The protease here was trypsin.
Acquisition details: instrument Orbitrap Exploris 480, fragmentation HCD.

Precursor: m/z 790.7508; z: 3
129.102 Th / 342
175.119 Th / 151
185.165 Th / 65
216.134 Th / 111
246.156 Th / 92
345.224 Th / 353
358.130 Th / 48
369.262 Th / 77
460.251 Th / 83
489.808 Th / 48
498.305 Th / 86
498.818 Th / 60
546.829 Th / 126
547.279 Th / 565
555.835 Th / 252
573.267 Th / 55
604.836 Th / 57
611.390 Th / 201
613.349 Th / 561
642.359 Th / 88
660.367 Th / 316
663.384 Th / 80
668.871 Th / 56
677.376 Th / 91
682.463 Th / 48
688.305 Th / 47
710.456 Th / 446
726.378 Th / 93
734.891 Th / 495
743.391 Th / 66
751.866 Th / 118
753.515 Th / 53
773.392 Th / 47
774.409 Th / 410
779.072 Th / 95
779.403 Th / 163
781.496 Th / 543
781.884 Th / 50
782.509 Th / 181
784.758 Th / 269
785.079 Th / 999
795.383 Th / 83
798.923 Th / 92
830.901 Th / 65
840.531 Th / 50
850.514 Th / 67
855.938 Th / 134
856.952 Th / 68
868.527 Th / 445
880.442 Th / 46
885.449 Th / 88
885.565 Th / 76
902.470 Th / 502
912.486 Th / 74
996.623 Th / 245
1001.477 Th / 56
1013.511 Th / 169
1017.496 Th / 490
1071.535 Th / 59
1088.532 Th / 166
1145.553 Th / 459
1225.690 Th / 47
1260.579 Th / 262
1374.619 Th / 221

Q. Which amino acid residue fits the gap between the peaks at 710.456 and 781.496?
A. The gap is 71.040, which matches alanine (A), residue mass 71.037.

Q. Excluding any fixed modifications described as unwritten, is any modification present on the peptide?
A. Modifications to report: none.

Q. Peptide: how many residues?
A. Number of residues: 22.

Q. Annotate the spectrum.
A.
y1+ +R: 175.119
y2+ +A: 246.156
y3+ +V: 345.224
y4+ +D: 460.251
y5+ +S: 547.279
y6+ +I: 660.367
y7+ +N: 774.409
y8+ +Q: 902.470
y9+ +D: 1017.496
y10+ +A: 1088.532
y11+ +G: 1145.553
y12+ +D: 1260.579
y13+ +N: 1374.619
y14++ +K: 751.866
y15++ +S: 795.383
y16++ +A: 830.901
y17++ +V: 880.442
b3+ +IVR: 369.262
b4+ +E: 498.305
b5+ +I: 611.390
b6+ +V: 710.456
b7+ +A: 781.496
b8+ +S: 868.527
b9+ +K: 996.623
b9++: 498.818
b10++ +N: 555.835
b11+ +D: 1225.690
b11++: 613.349
b13++ +GA: 677.376
b14++ +D: 734.891
b15++ +Q: 798.923
b16++ +N: 855.938
b17++ +I: 912.486
b19++ +SD: 1013.511
y6-H2O+: 642.359
y8-NH3+: 885.449
b8-H2O+: 850.514
b9-H2O++: 489.808
b10-H2O++: 546.829
b11-NH3++: 604.836
b13-NH3++: 668.871
b14-NH3++: 726.378
a2+: 185.165
a6+: 682.463
a8+: 840.531
precursor-H2O+++: 784.758
precursor-NH3+++: 785.079
SK internal: 216.134

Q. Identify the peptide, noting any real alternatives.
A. IVREIVASKNDGADQNISDVAR
Match probability: 0.99

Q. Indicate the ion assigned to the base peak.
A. m/z 785.079 is identified as precursor-NH3+++, representing the whole peptide after loss of ammonia.

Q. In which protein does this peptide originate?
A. DUF58 domain-containing protein (Amuc_1780, B2UMP2), residues 148 to 169.

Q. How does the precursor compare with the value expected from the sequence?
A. The m/z should be 790.7506 in theory, so the error is +0.3 ppm.